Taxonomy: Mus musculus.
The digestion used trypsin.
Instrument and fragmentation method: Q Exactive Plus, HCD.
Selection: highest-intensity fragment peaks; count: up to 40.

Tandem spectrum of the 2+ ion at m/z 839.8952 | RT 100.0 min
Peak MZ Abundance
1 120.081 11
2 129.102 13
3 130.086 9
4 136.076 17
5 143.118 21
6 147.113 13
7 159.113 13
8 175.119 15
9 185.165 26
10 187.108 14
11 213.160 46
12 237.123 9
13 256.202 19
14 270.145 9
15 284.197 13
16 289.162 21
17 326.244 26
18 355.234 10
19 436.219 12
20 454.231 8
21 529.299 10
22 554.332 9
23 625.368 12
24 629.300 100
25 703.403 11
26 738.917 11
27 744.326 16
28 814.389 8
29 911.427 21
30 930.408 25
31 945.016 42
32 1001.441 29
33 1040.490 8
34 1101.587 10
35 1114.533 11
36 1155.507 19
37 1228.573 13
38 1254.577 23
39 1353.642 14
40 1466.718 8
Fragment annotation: 175.12 y1 | 289.16 y2 | 629.30 y5 | 744.33 y6 | 930.41 y7 | 1001.44 y8 | 1114.53 y9 | 1228.57 y10 | 187.11 b2 | 270.15 b3-H2O | 159.11 a2 | 136.08 immonium Y
Rank 1: SVTYNLAWDPQDNR
Confidence: 99%
Competing matches: n/a
Modifications: none; Elemental formula: C73H107N21O25; Share of listed intensity explained: 39%; Bonds covered: 9 of 13; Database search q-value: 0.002; Neutral mass: 1677.776 Da; Residues the ladder does not order: S1-V2, T3-Y4, P10-D12